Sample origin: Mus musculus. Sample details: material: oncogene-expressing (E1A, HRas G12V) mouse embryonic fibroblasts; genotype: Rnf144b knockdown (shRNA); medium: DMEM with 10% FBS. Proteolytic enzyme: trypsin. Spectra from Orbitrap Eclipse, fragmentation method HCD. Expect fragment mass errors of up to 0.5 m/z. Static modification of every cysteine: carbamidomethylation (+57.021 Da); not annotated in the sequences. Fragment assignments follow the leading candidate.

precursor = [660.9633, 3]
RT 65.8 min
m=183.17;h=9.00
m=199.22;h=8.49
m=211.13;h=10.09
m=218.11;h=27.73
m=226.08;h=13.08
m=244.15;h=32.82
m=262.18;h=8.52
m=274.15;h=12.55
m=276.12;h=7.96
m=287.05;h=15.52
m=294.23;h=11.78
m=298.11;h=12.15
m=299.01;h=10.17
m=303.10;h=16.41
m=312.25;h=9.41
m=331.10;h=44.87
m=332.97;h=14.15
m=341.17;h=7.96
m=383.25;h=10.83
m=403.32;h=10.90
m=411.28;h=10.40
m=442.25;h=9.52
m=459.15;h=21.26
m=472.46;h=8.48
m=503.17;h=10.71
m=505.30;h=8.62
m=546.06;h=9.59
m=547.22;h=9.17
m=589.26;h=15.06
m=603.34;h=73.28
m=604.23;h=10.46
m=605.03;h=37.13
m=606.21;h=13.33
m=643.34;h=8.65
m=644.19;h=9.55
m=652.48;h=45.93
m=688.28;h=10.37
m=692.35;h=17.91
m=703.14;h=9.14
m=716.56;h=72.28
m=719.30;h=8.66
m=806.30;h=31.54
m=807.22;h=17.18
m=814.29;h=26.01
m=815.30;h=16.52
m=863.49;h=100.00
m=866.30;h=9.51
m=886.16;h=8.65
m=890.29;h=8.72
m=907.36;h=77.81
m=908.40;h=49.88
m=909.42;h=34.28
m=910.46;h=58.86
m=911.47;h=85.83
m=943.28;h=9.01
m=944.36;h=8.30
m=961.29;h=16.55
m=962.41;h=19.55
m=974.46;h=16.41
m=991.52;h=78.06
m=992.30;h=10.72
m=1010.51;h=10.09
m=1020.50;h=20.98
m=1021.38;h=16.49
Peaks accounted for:
y2	274.15
y3	403.32
y5	692.35
y6	806.30
y7	907.36
y8	1020.50
b5	589.26
b7	814.29
b8	961.29
y7-NH3	890.29
b2-H2O	298.11
b12-H2O²⁺ or y12-H2O²⁺	716.56
y6 M+1	807.22
b7 M+1	815.30
y7 M+1	908.40
y8 M+1	1021.38
Ranked matches:
1. WEESGPQFITNCEEVR	0.99
Mods: only the fixed ones
Chemical formula: C85H125N23O30S
Calculated mass: 1979.8683 Da
Share of listed intensity explained: 29%
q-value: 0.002
Source protein: Mitotic spindle assembly checkpoint protein MAD2A (Mad2l1, Q9Z1B5)
Location: 167-182
Taxon: Mus musculus